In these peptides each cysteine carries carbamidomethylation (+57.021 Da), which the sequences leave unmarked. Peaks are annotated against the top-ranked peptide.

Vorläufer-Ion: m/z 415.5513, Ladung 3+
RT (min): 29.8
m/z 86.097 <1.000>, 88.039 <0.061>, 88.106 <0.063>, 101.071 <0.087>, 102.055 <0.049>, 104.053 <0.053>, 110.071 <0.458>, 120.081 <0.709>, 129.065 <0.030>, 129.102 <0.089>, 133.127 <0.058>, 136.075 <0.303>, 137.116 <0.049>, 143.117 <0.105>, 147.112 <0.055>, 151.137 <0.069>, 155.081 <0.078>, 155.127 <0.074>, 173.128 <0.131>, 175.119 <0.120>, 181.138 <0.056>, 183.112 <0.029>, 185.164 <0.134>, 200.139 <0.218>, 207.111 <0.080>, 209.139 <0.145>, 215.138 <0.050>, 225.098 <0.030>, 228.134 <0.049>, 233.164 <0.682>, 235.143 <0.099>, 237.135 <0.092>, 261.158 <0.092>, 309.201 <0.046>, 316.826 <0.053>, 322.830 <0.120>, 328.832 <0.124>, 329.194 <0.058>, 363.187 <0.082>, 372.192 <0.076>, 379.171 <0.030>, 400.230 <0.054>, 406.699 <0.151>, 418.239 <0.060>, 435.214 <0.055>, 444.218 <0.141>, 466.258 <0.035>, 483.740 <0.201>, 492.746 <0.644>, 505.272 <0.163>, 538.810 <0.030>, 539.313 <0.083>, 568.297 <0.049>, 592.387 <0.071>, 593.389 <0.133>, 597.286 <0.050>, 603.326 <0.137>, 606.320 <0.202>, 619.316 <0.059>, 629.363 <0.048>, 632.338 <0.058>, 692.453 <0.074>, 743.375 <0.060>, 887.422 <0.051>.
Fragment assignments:
* 175.119 = y1 +R
* 418.239 = y4 +GVS
* 505.272 = y5 +S
* 606.320 = y6 +T
* 743.375 = y7 +H
* 372.192 = y7²⁺
* 887.422 = y9 +GS
* 444.218 = y9²⁺
* 492.746 = y10²⁺ +P
* 328.832 = y10³⁺
* 261.158 = b2 +FI
* 400.230 = y4-H2O
* 363.187 = y7-H2O²⁺
* 406.699 = y8-H2O²⁺
* 435.214 = y9-H2O²⁺
* 483.740 = y10-H2O²⁺
* 233.164 = a2
* 155.081 = internal-PG
* 225.098 = internal-SH
* 379.171 = internal-PGSH
* 86.097 = imm L/I
* 110.071 = imm H
* 120.081 = imm F
Assignment: FIPGSHTSGVSR
Match probability: 0.99
Mods: none | Calculated monoisotopic mass: 1243.6309 Da | Precursor error: +0.9 ppm | Share of listed intensity explained: 61% | From protein: Phytanoyl-CoA dioxygenase domain-containing protein 1 (PHYHD1, Q5SRE7) | Protein positions: 189-200

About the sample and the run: Material from Homo sapiens was analysed. Sample conditions: strain: HCA2-hTert; material: primary fibroblasts; genotype: ATG5 knockout; treatment: heavy SILAC labeling (13C6 Arg, 13C6 Lys); time: 4 days of labeling; medium: SILAC MEM with 15% dialyzed FBS; setting: confluent quiescent culture; fraction: 6. Fragment ions were generated by HCD.